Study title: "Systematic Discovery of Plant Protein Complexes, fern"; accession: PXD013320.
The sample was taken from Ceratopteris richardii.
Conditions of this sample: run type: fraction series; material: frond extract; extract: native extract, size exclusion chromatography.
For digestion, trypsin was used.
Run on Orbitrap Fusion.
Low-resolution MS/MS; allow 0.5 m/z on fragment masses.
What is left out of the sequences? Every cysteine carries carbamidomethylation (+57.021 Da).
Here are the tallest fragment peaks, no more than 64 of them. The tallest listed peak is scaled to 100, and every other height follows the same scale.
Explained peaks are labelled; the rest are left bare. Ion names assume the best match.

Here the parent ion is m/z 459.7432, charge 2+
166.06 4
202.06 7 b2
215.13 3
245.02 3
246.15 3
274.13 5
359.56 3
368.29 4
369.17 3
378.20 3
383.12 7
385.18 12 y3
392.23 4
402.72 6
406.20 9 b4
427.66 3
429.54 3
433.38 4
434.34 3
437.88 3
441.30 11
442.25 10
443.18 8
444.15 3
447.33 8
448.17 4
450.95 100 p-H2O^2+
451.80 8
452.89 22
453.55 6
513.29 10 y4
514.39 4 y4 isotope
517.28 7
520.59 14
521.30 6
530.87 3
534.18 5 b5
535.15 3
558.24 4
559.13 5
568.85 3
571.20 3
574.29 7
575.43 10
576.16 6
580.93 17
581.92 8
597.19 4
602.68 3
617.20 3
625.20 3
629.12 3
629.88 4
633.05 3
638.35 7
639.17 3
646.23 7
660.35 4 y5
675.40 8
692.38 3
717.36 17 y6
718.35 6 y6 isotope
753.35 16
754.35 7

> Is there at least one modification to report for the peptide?
The answer is no.

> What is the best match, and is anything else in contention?
NSGFQPLR (99%)

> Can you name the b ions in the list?
b2, b4 and b5.

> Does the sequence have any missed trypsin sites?
Zero.

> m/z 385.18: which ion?
That's y3 at m/z 385.18, in other words the last 3 residues (PLR), charge 1+.